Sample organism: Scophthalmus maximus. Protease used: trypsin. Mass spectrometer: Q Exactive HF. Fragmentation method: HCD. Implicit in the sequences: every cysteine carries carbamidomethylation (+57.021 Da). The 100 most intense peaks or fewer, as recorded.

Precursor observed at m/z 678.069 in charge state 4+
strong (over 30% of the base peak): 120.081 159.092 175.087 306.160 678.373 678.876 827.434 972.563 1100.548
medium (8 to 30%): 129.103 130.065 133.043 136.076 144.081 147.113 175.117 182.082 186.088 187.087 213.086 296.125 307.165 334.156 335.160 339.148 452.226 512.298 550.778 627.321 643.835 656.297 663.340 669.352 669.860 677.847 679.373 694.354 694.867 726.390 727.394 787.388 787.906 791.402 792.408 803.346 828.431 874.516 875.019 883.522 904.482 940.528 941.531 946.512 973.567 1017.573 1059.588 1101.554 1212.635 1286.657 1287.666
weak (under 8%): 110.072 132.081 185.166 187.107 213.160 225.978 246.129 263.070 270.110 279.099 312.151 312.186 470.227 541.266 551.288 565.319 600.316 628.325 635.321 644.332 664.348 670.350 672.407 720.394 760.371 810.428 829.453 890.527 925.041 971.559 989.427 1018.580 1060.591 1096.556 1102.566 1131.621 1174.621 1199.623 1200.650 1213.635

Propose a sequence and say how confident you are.
FWPDVSAADM[+15.9949]WTSVCLTVDTVHR
ID confidence: very strong

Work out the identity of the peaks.
imm(H)	110.072
imm(F)	120.081
imm(C(cam))	133.043
imm(W)	159.092
y1	175.117
a2	306.160
a2 isotope	307.165
b2	334.156
b2 isotope	335.160
int. PDVSA	470.227
y4	512.298
int. PDVSAA	541.266
y9++	550.778
y10++	600.316
y5	627.321
y5 isotope	628.325
y11-NH3++	635.321
y11++	643.835
y11++ isotope	644.332
y12++	694.354
y6	726.390
y6 isotope	727.394
y13++	787.388
y7	827.434
y7 isotope	828.431
y8	940.528
y8 isotope	941.531
b9	989.427
y9	1100.548
y9 isotope	1101.554
y9 2nd isotope	1102.566
y10	1199.623
y11	1286.657
y11 isotope	1287.666